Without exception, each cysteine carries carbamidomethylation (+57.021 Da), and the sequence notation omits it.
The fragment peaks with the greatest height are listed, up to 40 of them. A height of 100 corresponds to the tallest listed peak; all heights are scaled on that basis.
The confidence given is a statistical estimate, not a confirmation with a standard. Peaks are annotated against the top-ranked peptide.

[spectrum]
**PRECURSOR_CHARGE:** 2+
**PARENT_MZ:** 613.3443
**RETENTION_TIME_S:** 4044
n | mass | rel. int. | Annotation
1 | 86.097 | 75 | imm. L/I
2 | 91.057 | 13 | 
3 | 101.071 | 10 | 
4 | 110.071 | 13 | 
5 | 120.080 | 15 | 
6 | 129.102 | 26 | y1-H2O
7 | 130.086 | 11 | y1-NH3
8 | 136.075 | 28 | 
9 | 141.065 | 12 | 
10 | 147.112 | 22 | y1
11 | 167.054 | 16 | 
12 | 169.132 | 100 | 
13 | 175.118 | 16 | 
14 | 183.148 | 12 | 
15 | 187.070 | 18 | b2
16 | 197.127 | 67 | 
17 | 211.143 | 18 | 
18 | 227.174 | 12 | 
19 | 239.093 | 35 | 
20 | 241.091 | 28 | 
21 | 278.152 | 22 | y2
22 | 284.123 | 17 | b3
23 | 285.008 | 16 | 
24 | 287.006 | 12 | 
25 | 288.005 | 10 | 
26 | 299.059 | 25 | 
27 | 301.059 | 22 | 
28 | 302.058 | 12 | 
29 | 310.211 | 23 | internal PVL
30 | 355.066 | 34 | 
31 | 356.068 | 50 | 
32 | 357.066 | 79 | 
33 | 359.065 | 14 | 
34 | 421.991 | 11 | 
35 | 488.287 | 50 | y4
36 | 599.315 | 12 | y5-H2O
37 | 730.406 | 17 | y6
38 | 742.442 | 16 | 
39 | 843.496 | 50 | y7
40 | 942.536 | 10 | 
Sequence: ADPVLLEPIMK (near certain)
Precursor error: -3.9 ppm
Cleavages seen: 7 of 10
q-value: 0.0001
Protein match: Elongation factor G (fusA, A0A0K2G9I2)
Residues: 596-606
Taxon: Nitrospira moscoviensis

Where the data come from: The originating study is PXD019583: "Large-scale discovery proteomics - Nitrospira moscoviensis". The origin of the sample is Nitrospira moscoviensis. Conditions of this sample: run type: fraction series; strain: M-1; genome: NZ_CP011801.1; material: cells; medium: NOB mineral salts medium with nitrite; setting: membrane bioreactor, steady state; extract: soluble protein fraction, high pH reversed-phase fractionated; fraction: high pH fraction 4. Digestion of the proteins employed trypsin. Recorded on Q Exactive.